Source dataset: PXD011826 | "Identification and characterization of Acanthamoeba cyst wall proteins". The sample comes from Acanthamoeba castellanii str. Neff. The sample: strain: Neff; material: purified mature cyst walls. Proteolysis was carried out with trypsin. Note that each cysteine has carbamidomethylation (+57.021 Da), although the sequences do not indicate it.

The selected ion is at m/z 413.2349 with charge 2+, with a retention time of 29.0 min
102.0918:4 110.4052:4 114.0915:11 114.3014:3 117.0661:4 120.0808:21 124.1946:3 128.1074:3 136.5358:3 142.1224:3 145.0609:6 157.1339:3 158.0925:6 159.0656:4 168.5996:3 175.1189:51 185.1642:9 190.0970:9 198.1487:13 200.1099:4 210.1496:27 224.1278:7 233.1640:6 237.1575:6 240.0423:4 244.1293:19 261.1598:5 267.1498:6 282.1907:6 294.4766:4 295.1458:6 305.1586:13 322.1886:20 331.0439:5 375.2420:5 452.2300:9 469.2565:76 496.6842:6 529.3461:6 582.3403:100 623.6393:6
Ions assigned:
- 175.1189: y1 +R
- 322.1886: y2 +F
- 469.2565: y3 +F
- 582.3403: y4 +I
- 145.0609: b2 +SG
- 244.1293: b3 +V
- 158.0925: y1-NH3
- 305.1586: y2-NH3
- 452.2300: y3-NH3
- 117.0661: a2
- 233.1640: int IF-CO
- 261.1598: int IF
- 267.1498: int FF-CO
- 295.1458: int FF
- 120.0808: imm(F)
Putative peptide: SGVIFFR
Probability: 98%
Also possible: none in contention
Molecular formula: C40H60N10O9
Calculated mass: 824.4545 Da
Bonds covered: 5 of 6
Protein match: Serine hydroxymethyltransferase (ACA1_036340, L8HBL5)
Residues: 277-283
Precursor neutral mass: 824.455 Da